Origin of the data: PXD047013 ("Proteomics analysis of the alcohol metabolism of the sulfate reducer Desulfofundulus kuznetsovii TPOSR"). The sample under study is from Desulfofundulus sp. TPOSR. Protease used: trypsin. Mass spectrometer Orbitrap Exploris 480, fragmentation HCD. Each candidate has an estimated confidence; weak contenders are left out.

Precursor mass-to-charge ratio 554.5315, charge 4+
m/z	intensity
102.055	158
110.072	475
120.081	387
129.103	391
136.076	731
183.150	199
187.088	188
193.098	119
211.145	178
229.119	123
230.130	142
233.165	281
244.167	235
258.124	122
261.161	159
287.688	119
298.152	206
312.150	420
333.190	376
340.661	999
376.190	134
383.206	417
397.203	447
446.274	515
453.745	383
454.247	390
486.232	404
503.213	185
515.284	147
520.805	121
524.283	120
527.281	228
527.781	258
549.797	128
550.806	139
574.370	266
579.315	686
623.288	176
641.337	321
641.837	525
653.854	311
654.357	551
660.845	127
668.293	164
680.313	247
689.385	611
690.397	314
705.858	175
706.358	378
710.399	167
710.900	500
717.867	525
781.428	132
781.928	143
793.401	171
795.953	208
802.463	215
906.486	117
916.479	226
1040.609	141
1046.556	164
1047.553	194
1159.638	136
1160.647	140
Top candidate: EYLDFLGGYGALNLGHNHPK, very likely, 90%
Modifications: none | Calculated mass: 2214.0858 Da | Cleavages seen: 8 of 19 | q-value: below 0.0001 | Source protein: Putrescine aminotransferase (SAMN02745219_02967, A0A1M6KTR8) | Measured neutral mass: 2214.097 Da | Residues whose order the peaks leave open: E1-F5, N13-H18, P19-K20
Assigned peaks:
* 136.076 = Y immonium
* 579.315 = y11^2
* 717.867 = y14^2
* 110.072 = H immonium
* 129.103 = y1-18
* 120.081 = F immonium
* 244.167 = y2
* 916.479 = y8
* 503.213 = b4-18
* 668.293 = b5
* 102.055 = a1
* 515.284 = y9^2
* 550.806 = y10^2
* 376.190 = LDF internal
* 660.845 = y12^2